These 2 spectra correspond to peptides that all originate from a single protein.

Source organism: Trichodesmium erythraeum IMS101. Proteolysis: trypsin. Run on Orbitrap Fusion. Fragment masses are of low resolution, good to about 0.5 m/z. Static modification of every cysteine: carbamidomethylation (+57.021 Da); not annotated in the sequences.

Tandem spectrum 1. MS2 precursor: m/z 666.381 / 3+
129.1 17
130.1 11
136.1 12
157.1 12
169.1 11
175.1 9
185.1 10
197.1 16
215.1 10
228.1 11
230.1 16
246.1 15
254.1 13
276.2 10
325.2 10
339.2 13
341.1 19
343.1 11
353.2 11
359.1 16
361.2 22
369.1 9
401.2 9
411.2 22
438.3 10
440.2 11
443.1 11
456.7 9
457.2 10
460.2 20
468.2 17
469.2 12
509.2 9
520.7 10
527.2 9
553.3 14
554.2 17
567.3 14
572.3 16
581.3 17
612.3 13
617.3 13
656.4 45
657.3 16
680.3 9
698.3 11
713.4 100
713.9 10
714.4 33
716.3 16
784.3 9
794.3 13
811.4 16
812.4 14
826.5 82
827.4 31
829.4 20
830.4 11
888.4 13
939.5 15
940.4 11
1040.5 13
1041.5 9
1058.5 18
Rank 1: EKTNVGSITQIIGPVVDVK
ID confidence: almost certain, 98%
Other contenders: none found
Annotated peaks:
  246.1 y2
  361.2 y3
  460.2 y4
  656.4 y6
  713.4 y7
  826.5 y8
  939.5 y9
  359.1 b3
  572.3 b5
  716.3 b7
  829.4 b8
  1058.5 b10
  129.1 y1-H2O
  343.1 y3-H2O
  341.1 b3-H2O
  554.2 b5-H2O
  698.3 b7-H2O
  1040.5 b10-H2O
  520.7 b10-H2O++
  230.1 a2
  657.3 y6 13C
  827.4 y8 13C
  830.4 b8 13C
  940.4 y9 13C
  1041.5 b10-H2O 13C

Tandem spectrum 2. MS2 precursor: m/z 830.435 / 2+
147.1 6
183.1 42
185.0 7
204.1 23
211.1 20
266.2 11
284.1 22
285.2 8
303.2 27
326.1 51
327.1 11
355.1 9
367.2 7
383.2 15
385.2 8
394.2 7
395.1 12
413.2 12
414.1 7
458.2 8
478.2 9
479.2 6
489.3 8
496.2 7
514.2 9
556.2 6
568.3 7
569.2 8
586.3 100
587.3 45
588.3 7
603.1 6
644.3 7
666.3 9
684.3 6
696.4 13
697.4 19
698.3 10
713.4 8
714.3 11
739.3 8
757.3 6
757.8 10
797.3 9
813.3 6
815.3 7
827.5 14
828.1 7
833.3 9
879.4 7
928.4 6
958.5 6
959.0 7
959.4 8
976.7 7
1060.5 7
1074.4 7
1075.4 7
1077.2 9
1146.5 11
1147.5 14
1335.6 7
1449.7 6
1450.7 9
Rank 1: PLDSTSTMLQPSVVGK
ID confidence: almost certain, 99%
Other contenders: none found
Annotated peaks:
  147.1 y1
  204.1 y2
  303.2 y3
  489.3 y5
  586.3 y6
  714.3 y7
  827.5 y8
  958.5 y9
  1146.5 y11
  1449.7 y14
  211.1 b2
  326.1 b3
  413.2 b4
  514.2 b5
  833.3 b8
  1074.4 b10
  568.3 y6-H2O
  569.2 y6-NH3
  696.4 y7-H2O
  697.4 y7-NH3
  395.1 b4-H2O
  496.2 b5-H2O
  684.3 b7-H2O
  815.3 b8-H2O
  928.4 b9-H2O
  183.1 a2
  587.3 y6 13C
  698.3 y7-NH3 13C

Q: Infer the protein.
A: ATP synthase subunit beta (atpD, Q10Z38).

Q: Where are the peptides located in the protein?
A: EKTNVGSITQIIGPVVDVK (6-24), PLDSTSTMLQPSVVGK (357-372).

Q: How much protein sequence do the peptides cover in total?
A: They cover 35 of 484 residues (7%).